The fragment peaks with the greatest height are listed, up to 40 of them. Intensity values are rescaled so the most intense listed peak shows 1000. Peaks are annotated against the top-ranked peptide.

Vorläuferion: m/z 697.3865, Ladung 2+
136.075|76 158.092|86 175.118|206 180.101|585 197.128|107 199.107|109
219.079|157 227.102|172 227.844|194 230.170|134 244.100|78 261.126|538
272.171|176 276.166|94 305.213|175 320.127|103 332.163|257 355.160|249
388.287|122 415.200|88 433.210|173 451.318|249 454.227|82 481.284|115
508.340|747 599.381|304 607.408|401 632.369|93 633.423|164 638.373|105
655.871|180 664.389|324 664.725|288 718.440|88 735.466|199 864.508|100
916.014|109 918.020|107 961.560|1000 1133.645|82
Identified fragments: y1 +K[TMTpro] 451.318; y2 +G 508.340; y3 +V 607.408; y4 +Q 735.466; y5 +E 864.508; y6 +P 961.560; y6++ 481.284; y8 +AT 1133.645; b2 +IM[Oxidation] 261.126; b3 +A 332.163; b4 +T 433.210; y4-NH3 718.440; b2-CH4SO 197.128; b4-H2O 415.200; TP internal 199.107; M[Oxidation]A internal 219.079; PE internal 227.102; M[Oxidation]AT internal 320.127; PEQ internal 355.160; PEQV internal 454.227; intact tag 305.213
Best match: IM[Oxidation]ATPEQVGK[TMTpro] (0.99)
Mods: oxidation on M2 and a TMTpro tag on K10
Formula: C54[13C]7H105N13[15N]2O19S
Error: -1.6 ppm
Cleavages seen: 8 of 9
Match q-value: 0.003
Organism: Homo sapiens
Neutral mass: 1392.758 Da
Order taken from the database: I1-M2

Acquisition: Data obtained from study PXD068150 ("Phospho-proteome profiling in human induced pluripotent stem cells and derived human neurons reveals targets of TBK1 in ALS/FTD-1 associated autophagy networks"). The origin of the sample is Homo sapiens. Recorded for this sample: method: TMTpro 18-plex, Orbitrap HCD MS2. Protease used: trypsin. Dissociation method: HCD.